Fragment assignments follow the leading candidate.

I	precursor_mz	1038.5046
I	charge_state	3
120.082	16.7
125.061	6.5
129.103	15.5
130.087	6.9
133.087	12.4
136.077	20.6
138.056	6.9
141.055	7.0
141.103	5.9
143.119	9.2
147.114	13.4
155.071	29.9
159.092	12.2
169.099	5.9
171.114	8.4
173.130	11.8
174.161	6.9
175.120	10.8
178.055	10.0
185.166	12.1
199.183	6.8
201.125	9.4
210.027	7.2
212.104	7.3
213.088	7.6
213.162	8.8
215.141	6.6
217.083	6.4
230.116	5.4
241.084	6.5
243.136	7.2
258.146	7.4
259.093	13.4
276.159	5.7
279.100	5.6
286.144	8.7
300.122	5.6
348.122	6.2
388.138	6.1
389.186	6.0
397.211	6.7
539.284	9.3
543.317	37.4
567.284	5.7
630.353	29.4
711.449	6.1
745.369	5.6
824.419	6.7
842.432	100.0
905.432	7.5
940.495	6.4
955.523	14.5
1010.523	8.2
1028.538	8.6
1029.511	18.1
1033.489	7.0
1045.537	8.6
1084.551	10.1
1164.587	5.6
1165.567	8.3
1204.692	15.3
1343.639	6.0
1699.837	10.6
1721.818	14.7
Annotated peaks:
147.114  y1 +K
276.159  y2 +E
543.317  y5 +PGI
630.353  y6 +S
745.369  y7 +D
842.432  y8 +P
955.523  y9 +I
1084.551  y10 +E
213.162  b2 +VL
1028.538  b10
129.103  y1-H2O
130.087  y1-NH3
258.146  y2-H2O
824.419  y8-H2O
940.495  b9-NH3
1010.523  b10-H2O
185.166  a2
300.122  internal PDS
388.138  internal EEE
397.211  internal PGIE
567.284  internal PDSPGI
First choice: VLSSTINNQAVETDEGIEEEIPDSPGIEK
Match probability: 0.90
Modified residues: none
Share of listed intensity explained: 44%
Bond coverage: 10 of 28
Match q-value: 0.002
From protein: Rho GTPase-activating protein 12 (ARHGAP12, Q8IWW6)
Position in protein: 569-597
Species: Homo sapiens
Neutral mass: 3112.492 Da

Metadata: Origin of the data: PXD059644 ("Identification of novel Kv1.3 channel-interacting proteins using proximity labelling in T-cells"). Biological source: Homo sapiens. Sample conditions: strain: Jurkat clone E6-1; material: cells; medium: RPMI-1640 with 10% FBS. Enzyme: trypsin. Data were collected on Q Exactive. Fragment peaks have been charge-reduced to 1+ wherever their charge could be determined.